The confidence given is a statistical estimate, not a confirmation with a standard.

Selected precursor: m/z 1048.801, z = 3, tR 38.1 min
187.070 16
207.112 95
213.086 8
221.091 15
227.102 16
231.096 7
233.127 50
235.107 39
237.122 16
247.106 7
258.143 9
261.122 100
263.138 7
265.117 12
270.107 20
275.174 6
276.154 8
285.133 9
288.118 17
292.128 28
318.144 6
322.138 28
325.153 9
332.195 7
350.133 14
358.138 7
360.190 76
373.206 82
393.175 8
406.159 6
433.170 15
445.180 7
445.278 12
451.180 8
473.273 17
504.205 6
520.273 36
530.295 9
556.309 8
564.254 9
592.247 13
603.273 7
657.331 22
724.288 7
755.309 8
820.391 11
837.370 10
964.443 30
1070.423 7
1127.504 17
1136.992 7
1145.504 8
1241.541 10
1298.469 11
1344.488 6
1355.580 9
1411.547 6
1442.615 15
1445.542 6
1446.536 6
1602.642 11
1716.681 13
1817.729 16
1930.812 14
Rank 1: AYGETYGLPYVLTNC(+57.02)SNNYGSYHFPEK
Est. probability: 99%
Molecular formula: C143H198N34O45S
Calculated mass: 3143.3971 Da
Matched intensity: 85%
Cleavages seen: 17 of 26
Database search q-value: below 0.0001
Source protein: dTDP-glucose 4,6-dehydratase (Fjoh_0354, A5FN32)
Species: Flavobacterium johnsoniae
Precursor neutral mass: 3143.381 Da
Order not fixed by the main ion series: A1-Y2, E4-L8, P9-V11, G20-S21, E26-K27
Assigned peaks:
* 276.154 = y2 +EK
* 373.206 = y3 +P
* 520.273 = y4 +F
* 657.331 = y5 +H
* 820.391 = y6 +Y
* 964.443 = y8 +GS
* 1127.504 = y9 +Y
* 564.254 = y9^2+
* 1241.541 = y10 +N
* 1355.580 = y11 +N
* 1442.615 = y12 +S
* 1602.642 = y13 +C(+57.02)
* 1716.681 = y14 +N
* 1817.729 = y15 +T
* 1930.812 = y16 +L
* 1145.504 = y19^2+ +PYV
* 235.107 = b2 +AY
* 292.128 = b3 +G
* 258.143 = y2-H2O
* 1136.992 = y19-NH3^2+
* 504.205 = b5-H2O
* 724.288 = b7-H2O
* 837.370 = b8-H2O
* 207.112 = a2
* 187.070 = int GE
* 213.086 = int ET-H2O
* 221.091 = int YG
* 227.102 = int PE
* 231.096 = int ET
* 233.127 = int PY-CO
* 237.122 = int TY-CO
* 247.106 = int TY-H2O
* 261.122 = int PY
* 263.138 = int YV
* 265.117 = int TY
* 270.107 = int GET-H2O
* 285.133 = int HF
* 288.118 = int GET
* 322.138 = int TYG
* 350.133 = int YGE
* 360.190 = int PYV
* 445.180 = int GSYH
* 451.180 = int YGET
* 473.273 = int LPYV

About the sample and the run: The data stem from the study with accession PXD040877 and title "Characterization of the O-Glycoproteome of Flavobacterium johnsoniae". The sample was obtained from Flavobacterium johnsoniae UW101. The sample: strain: UW101; material: soluble fraction; extract: SDS-PAGE gel bands, trypsin digest. The protease used was trypsin. Instrument for these spectra: Orbitrap Fusion Lumos.